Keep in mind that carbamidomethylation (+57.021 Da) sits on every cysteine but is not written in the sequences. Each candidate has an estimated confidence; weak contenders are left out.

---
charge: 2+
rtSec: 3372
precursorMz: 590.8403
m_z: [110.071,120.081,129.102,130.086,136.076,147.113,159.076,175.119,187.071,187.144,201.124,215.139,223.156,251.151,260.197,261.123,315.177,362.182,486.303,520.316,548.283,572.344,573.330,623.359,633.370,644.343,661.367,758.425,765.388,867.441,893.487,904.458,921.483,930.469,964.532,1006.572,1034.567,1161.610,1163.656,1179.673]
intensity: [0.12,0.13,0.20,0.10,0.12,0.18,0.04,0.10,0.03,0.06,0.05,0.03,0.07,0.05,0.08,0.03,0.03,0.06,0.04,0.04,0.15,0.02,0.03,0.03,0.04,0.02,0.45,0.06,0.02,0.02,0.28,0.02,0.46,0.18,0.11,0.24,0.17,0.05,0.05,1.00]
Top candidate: RVYELPYLK, 0.98
Molecular formula: C57H89N13O14; Precursor error: +0.7 ppm; Backbone bonds with an ion: 5 of 8; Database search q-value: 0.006; Precursor neutral mass: 1179.666 Da
Marked peaks:
mz,ion
129.102,y1-H2O+
130.086,y1-NH3+
136.076,immonium Y
147.113,y1+
260.197,y2+
261.123,internal PY
520.316,y4+
548.283,b4+
633.370,a5+
644.343,b5-NH3+
661.367,b5+
758.425,b6+
893.487,a7+
904.458,b7-NH3+
921.483,b7+
1006.572,a8+
1034.567,b8+

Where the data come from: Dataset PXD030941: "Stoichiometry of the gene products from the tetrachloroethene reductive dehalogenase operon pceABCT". Sonication lysis, ultracentrifugation into soluble and membrane fractions, RapiGest, reduction/alkylation, Trypsin/LysC digestion, C18 stage tip; nanoLC C18 150 min gradient on Orbitrap Exploris 480, DDA top10 HCD. Proteolysis was carried out with trypsin. Data were collected on Orbitrap Exploris 480.